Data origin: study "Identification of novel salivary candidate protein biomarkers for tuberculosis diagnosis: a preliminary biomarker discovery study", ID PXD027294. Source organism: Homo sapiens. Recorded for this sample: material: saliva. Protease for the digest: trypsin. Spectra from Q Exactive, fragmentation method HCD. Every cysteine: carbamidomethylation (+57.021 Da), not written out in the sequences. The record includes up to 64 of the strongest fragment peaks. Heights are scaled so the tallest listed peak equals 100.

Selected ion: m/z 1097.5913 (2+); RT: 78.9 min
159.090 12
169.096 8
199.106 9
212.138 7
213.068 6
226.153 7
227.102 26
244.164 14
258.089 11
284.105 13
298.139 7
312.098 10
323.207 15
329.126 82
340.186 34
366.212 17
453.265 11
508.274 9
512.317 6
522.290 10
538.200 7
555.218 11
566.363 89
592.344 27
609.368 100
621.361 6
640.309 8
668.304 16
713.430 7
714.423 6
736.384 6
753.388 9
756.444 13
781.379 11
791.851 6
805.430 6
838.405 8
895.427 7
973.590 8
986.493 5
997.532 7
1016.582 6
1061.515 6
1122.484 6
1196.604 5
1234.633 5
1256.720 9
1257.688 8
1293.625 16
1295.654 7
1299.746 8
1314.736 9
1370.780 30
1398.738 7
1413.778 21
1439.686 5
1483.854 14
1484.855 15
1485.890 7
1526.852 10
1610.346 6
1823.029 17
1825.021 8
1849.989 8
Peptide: CPAPELLGGPSVFLFPPK[Carbamyl]PK, probable
Formula: C104H160N24O26S; Theoretical neutral mass: 2193.1656 Da; Precursor error: +1.1 ppm; Explained intensity: 50%; Neutral mass: 2193.168 Da; Stretches of unproven order: C1-P2, P4-E5, P10-V12, F13-L14, P17-K18, P19-K20
Peak identities: {"226.153": "y2-H2O", "244.164": "y2", "258.089": "b2", "298.139": "internal APE", "329.126": "b3", "340.186": "internal PEL", "366.212": "internal PPK[Carbamyl]", "453.265": "internal PELL", "508.274": "internal PAPEL", "512.317": "y4", "555.218": "b5", "592.344": "y5-NH3", "609.368": "y5", "640.309": "a6", "668.304": "b6", "753.388": "a7", "756.444": "y6", "781.379": "b7", "838.405": "b8", "895.427": "b9", "1016.582": "y8", "1299.746": "y11", "1413.778": "y13", "1526.852": "y14"}